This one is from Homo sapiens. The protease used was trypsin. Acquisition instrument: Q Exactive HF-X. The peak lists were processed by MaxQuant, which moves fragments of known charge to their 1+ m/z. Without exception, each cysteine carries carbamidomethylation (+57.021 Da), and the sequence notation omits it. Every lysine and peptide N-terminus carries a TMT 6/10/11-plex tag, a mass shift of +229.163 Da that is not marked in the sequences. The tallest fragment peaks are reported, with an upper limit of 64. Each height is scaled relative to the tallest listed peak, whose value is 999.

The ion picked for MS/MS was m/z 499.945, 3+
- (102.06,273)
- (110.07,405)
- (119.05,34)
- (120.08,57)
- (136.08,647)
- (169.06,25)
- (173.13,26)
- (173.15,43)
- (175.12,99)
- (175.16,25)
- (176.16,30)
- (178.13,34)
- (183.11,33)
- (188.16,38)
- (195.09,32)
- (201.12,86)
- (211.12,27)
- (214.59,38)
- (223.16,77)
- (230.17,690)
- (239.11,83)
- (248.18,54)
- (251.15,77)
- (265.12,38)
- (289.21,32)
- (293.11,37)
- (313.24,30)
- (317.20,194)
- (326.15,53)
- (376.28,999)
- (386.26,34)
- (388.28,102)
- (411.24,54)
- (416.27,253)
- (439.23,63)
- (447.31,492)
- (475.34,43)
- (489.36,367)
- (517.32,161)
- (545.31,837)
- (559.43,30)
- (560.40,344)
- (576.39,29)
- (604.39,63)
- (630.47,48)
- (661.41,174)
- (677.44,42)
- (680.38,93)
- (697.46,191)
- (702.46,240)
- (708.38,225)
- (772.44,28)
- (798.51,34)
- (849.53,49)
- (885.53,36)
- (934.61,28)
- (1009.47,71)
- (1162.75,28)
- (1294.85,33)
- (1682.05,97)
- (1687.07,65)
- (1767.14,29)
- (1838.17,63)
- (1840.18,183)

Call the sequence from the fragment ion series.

With a charge of 3+, the precursor at m/z 499.945 amounts to 1496.813 Da as a neutral molecule.

y ladder, starting at 19.018 for water plus a proton, read from the C-terminus:
y1 376.28: +357.26 = K(+229.16)
y2 489.36: +113.08 = L/I
y3 604.39: +115.03 = D
y4 661.41: +57.02 = G
Spacing between the final y ion and MH+: 836.41 = an unassigned stretch

From a start of one proton (1.007), the b ions read from the N-terminal end:
b1 317.20: +316.19 = S with the terminal +229.16
b2 416.27: +99.07 = V
b3 545.31: +129.04 = E
b4 708.38: +163.07 = Y
b(n) 1009.47: +301.09 = maybe D + W; order not shown
Remaining mass between the last b ion and MH+ - H2O: 470.34 = maybe K(+229.16) + L/I; order not shown

Between the cleavages of b 708.38 and y 661.41, by the precursor mass: 129.04 = E

Result: SVEYEGDLK, 1496.813 Da (calculated). The masses do not tell L from I, so that choice is not read from the ladders.

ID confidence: 99%
What each peak is: 376.28 (y1), 489.36 (y2), 604.39 (y3), 661.41 (y4), 317.20 (b1), 416.27 (b2), 545.31 (b3), 708.38 (b4), 1009.47 (b7), 772.44 (y5-H2O), 289.21 (a1), 388.28 (a2), 517.32 (a3), 680.38 (a4), 265.12 (internal EY-CO), 293.11 (internal EY), 102.06 (Imm-E), 136.08 (Imm-Y), 230.17 (tag ion)